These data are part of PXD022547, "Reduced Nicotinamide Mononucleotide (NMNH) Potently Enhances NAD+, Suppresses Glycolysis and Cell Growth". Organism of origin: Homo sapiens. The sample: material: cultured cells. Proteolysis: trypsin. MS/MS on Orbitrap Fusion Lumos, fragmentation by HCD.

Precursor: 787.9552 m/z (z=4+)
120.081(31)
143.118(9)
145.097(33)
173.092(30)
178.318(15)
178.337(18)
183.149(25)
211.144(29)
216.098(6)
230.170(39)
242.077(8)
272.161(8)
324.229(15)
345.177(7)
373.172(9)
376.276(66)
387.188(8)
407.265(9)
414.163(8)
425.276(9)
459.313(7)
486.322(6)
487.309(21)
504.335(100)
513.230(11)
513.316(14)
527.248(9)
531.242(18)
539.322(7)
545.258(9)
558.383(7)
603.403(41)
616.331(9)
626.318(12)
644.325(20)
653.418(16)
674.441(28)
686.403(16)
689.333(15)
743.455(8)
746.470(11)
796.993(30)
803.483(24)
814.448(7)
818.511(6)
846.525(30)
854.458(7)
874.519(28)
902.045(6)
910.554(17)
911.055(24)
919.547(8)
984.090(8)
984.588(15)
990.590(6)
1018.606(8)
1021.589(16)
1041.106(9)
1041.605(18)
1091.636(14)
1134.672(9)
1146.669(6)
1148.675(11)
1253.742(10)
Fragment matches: [(376.276, "y(1)"), (504.335, "y(2)"), (603.403, "y(3)"), (674.441, "y(4)"), (803.483, "y(5)"), (874.519, "y(6)"), (1021.589, "y(7)"), (1134.672, "y(8)"), (746.470, "y(9)^2"), (796.993, "y(10)^2"), (846.525, "y(11)^2"), (910.554, "y(12)^2"), (984.090, "y(13)^2"), (1041.106, "y(14)^2"), (1091.636, "y(15)^2"), (173.092, "b(2)"), (272.161, "b(3)"), (387.188, "b(4)"), (531.242, "b(6)"), (644.325, "b(7)"), (854.458, "b(9)"), (486.322, "y(2)-H2O"), (487.309, "y(2)-NH3"), (902.045, "y(12)-NH3^2"), (513.230, "b(6)-H2O"), (626.318, "b(7)-H2O"), (145.097, "a(2)"), (616.331, "a(7)"), (183.149, "internal IP-CO"), (211.144, "internal IP"), (216.098, "internal TN"), (324.229, "internal IPL"), (373.172, "internal AVDS"), (425.276, "internal PLLT"), (459.313, "internal TK(tmt)"), (539.322, "internal PLLTN"), (558.383, "internal VTK(tmt)"), (120.081, "immonium F"), (230.170, "whole tag"), (911.055, "y(12)^2 iso1"), (984.588, "y(13)^2 iso1"), (1041.605, "y(14)^2 iso1")]
Potential peptides:
1) TAVDSGIPLLTNFQVTK(tmt)LFAEAVQK(tmt), secure
PTMs: a TMT 6/10/11-plex tag on K17 and a TMT 6/10/11-plex tag on K25; Backbone bonds with an ion: 21 of 24; Observed mass: 3147.792 Da; Order taken from the database: T1-A2, S5-G6, P8-L9